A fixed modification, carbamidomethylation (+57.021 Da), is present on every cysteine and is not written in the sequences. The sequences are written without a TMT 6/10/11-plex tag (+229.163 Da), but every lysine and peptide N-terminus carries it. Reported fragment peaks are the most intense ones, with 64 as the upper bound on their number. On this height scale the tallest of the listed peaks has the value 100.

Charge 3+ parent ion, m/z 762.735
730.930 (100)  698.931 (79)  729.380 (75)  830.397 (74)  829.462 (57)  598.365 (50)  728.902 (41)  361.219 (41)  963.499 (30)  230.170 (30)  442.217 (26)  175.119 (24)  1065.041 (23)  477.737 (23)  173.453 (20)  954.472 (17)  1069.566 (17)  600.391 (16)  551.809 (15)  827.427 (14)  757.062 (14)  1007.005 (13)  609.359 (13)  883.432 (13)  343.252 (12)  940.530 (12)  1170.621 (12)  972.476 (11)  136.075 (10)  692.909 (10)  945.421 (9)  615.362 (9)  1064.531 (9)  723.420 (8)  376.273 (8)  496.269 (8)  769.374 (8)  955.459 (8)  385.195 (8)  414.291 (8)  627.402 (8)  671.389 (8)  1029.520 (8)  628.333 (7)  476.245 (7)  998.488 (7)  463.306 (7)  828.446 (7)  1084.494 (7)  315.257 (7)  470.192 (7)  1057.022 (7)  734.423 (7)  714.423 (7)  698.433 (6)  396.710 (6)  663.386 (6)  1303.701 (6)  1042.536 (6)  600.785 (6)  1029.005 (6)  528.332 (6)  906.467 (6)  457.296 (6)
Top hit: LANSVDVGSLRDPQEDSVR
Est. probability: 0.99
Molecular formula: C92[13C]4H161N28[15N]O35
Monoisotopic mass: 2285.1814 Da
Backbone bonds with an ion: 12 of 18
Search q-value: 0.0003
Order taken from the database: V7-R11, P13-E15
Fragment annotation: 175.119 (y1); 230.170 (whole tag); 315.257 (a1); 343.252 (b1); 361.219 (y3); 414.291 (b2); 476.245 (y4); 528.332 (b3); 615.362 (b4); 671.389 (b11++); 714.423 (b5); 728.902 (b12++); 729.380 (y13++); 757.062 (prec-NH3+++); 829.462 (b6); 830.397 (y7); 945.421 (y8); 954.472 (b16-H2O++); 963.499 (b16++); 972.476 (y18++); 998.488 (b17-NH3++); 1007.005 (b17++); 1084.494 (y9-NH3)

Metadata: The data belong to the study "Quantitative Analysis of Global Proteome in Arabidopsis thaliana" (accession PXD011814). Sample organism: Arabidopsis thaliana. The sample: material: seedling. Digestion enzyme: trypsin. Instrument: Q Exactive; fragmentation: HCD.